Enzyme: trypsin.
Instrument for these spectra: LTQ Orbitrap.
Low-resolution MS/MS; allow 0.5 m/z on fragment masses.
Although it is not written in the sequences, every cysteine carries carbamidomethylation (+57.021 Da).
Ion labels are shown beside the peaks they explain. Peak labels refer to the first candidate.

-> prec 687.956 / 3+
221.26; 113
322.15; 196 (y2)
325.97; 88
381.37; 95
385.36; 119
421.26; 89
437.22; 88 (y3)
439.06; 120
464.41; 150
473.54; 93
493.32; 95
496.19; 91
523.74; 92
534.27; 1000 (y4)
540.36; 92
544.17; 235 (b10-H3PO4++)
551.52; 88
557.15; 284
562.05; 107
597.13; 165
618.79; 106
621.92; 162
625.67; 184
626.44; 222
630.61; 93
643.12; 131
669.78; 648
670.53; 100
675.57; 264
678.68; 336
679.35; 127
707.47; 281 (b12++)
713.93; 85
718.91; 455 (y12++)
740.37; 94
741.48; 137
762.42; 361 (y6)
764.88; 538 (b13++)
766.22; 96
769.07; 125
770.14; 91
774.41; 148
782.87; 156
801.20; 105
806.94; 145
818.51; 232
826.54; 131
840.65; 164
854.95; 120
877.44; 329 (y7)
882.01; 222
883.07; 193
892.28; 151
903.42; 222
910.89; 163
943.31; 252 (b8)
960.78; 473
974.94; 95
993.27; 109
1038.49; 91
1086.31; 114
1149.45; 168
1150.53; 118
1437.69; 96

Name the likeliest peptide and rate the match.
{"S[+79.9663]M[+15.9949]PDVLGM[+15.9949]ELDLDPDFR": 0.99}

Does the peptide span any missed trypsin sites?
No site was missed.